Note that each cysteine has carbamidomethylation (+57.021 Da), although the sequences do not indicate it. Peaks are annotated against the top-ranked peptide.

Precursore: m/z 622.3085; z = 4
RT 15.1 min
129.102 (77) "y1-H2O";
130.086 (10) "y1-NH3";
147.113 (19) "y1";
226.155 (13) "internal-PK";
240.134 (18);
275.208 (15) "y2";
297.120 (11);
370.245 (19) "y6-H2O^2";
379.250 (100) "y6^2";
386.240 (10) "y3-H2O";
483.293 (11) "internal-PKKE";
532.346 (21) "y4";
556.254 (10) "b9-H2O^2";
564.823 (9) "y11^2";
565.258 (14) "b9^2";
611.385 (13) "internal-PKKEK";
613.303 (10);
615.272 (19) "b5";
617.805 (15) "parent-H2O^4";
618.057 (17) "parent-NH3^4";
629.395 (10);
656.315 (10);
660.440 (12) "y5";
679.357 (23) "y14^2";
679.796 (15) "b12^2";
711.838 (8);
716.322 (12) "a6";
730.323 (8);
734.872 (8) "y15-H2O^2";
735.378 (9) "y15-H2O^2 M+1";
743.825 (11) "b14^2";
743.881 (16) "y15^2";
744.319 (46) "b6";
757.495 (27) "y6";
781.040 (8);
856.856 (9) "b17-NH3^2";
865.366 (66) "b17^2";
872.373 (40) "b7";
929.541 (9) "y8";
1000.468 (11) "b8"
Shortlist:
1) AREEEEQKEGGDGAAGDPKKEKK (prob. 99%)
Modified residues: none | Explained intensity: 89% | Protein: 28 kDa heat- and acid-stable phosphoprotein (PDAP1, Q13442) | Residues: 34-56 | Measured neutral mass: 2485.205 Da | Order not shown by the fragments: A1-E5, G10-D12, G13-A14, G16-D17, K20-E21

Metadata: Taxon: Homo sapiens. The sample: clinical group: histologically normal; time: fetal; material: gut; extract: basic reversed-phase peptide fractionation; method: basic reversed-phase fractionation, LTQ Orbitrap Elite; fraction: 15. enzyme=trypsin. The experiment used HCD for fragmentation.